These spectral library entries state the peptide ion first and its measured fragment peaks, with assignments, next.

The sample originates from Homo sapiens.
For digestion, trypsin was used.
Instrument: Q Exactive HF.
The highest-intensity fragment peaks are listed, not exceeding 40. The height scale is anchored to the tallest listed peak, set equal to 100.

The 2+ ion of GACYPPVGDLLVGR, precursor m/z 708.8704
110.072	7	?
113.624	4	?
120.081	20	?
129.066	14	b2+
129.103	15	?
136.076	73	immonium Y
147.114	6	?
159.093	5	?
169.134	8	PV-CO internal
173.129	15	?
175.120	11	y1+
187.054	5	?
187.109	9	?
197.129	6	PV internal
201.124	8	?
216.100	5	?
226.121	4	?
232.076	26	b3+
232.140	7	y2+
239.086	14	?
294.183	5	PPV internal
329.131	6	?
367.145	10	?
463.280	20	y9++
464.197	6	?
511.805	100	y10++
557.380	16	y5+
609.349	5	?
645.359	24	?
670.372	9	?
729.427	23	y7+
760.430	8	?
828.495	12	y8+
870.467	7	?
875.461	5	?
925.550	64	y9+
946.484	5	?
988.525	5	?
1005.578	5	y10-NH3+
1022.604	93	y10+
ID confidence: confident

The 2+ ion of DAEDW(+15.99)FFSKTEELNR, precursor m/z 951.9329
120.081	13	immonium F
129.103	15	?
159.077	18	a2+
175.089	13	?
175.120	28	y1+
187.072	26	b2+
262.152	11	?
316.115	13	b3+
323.173	17	?
341.183	39	?
351.168	12	?
369.178	87	?
420.223	25	?
431.141	11	b4+
440.216	100	?
531.291	11	y4+
548.282	16	?
553.301	21	?
660.332	11	y5+
679.323	13	?
684.391	13	?
727.860	31	y11-H2O++
761.383	35	y6+
780.384	27	?
810.404	15	?
889.477	23	y7+
895.397	33	?
942.929	16	parent-H2O++
976.510	60	y8+
1023.456	40	?
1094.495	68	?
1123.579	75	y9+
1205.526	12	?
1223.538	74	?
1270.648	41	y10+
1333.585	13	?
1334.569	27	?
1351.597	71	?
1464.682	41	?
1535.717	16	?
ID confidence: probable